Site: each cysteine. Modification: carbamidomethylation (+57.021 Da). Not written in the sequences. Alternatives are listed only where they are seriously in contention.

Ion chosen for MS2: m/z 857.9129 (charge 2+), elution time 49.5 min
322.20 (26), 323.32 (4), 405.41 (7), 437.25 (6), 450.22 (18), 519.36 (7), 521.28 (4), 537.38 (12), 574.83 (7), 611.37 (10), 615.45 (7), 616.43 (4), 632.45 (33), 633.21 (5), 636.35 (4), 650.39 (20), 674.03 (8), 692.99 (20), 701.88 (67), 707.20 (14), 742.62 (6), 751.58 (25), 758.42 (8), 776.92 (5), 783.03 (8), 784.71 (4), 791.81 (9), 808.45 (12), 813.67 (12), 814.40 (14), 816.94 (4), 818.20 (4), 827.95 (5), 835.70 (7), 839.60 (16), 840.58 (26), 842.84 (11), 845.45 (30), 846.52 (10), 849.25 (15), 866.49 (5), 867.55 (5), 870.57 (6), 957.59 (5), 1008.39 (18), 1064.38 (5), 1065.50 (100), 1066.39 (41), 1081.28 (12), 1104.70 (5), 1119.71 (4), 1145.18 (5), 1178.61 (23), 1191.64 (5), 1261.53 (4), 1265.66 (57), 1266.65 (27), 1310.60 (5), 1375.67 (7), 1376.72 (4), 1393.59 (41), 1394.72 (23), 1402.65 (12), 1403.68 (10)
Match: VNVHSIGYSFSSDFR [near certain]
Modified residues: none
Monoisotopic mass: 1713.8111 Da
Precursor error: +0.1 ppm
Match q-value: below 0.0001
Neutral mass: 1713.811 Da
Ion assignments: 1065.50 -> y9, 701.88 -> y12++, 1265.66 -> y11, 1066.39 -> y9 M+1, 1393.59 -> b13, 632.45 -> b6-H2O, 845.45 -> y7, 1266.65 -> y11 M+1, 322.20 -> y2, 751.58 -> y13++, 1178.61 -> y10, 1394.72 -> b13 M+1, 650.39 -> b6, 692.99 -> y12-H2O++, 450.22 -> b4, 1008.39 -> y8, 849.25 -> precursor-H2O++, 707.20 -> b7, 537.38 -> b5, 808.45 -> y14++, 1402.65 -> y12, 1403.68 -> y12 M+1, 846.52 -> y7 M+1, 611.37 -> y5, 758.42 -> y6, 1375.67 -> b13-H2O, 519.36 -> b5-H2O, 437.25 -> y3, 870.57 -> b8, 957.59 -> b9, 1104.70 -> b10, 1191.64 -> b11, 1261.53 -> b12-NH3

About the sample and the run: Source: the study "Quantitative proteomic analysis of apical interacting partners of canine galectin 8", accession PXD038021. Sample organism: Canis lupus familiaris. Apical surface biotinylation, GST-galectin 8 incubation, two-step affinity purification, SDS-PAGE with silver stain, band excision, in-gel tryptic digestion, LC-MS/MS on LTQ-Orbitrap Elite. Conditions of this sample: treatment: GST-galectin 8 pull-down; extract: apical biotinylation and two-step affinity purification. The digesting enzyme was trypsin. Note that the data were acquired on LTQ Orbitrap Elite with CID fragmentation. Fragment tolerance: 0.5 m/z.